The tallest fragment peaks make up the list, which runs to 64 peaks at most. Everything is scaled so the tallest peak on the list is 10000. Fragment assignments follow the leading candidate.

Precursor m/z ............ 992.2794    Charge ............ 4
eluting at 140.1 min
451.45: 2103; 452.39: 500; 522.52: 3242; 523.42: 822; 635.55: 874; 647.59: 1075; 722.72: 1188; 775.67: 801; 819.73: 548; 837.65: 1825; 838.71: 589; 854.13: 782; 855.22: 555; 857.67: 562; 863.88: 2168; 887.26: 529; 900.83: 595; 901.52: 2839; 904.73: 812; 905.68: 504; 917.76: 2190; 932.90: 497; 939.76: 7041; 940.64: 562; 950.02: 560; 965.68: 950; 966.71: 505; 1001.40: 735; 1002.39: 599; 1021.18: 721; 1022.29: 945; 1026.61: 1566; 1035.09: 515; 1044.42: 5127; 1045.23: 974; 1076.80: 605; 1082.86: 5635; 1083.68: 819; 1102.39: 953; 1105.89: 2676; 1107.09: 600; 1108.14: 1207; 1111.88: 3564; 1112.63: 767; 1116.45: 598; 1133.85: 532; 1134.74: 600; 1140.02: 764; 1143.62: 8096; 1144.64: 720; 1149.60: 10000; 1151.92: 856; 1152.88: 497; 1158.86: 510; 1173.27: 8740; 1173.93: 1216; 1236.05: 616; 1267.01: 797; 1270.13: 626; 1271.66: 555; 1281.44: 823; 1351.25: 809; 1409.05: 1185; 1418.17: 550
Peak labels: 451.45 [y1 +K(tmtpro)], 522.52 [y2 +A], 635.55 [y3 +L], 722.72 [y4 +S], 837.65 [y5 +D], 965.68 [y6 +Q], 1151.92 [y7 +W], 775.67 [b4], 904.73 [b5 +E], 887.26 [b10^2+], 1133.85 [y7-H2O], 1134.74 [y7-NH3], 452.39 [y1 13C], 523.42 [y2 13C], 838.71 [y5 13C], 905.68 [b5 13C], 966.71 [y6 13C], 1152.88 [y7 13C]
Sequences that fit:
1. (tmtpro)-ILEDEPHSK(tmtpro)DETPLC(cam)TLLDWQDSLAK(tmtpro): fairly high
Mods: a TMTpro tag on the N-terminus, a TMTpro tag on K9, carbamidomethylation on C15 and a TMTpro tag on K26
Molecular formula: C157[13C]21H284N36[15N]6O56S
Mass error: -0.7 ppm
Source protein: AT-rich interactive domain-containing protein 1A (ARID1A, O14497)
Observed mass: 3965.088 Da

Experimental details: Taxon: Homo sapiens. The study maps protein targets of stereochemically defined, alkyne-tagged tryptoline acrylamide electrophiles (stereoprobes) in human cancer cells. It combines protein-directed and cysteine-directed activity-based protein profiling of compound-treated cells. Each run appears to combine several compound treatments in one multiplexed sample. Conditions of this sample: strain: Ramos; material: cells. The sample was digested using trypsin. Fragmented using CID. Fragment masses are of low resolution, good to about 0.5 m/z.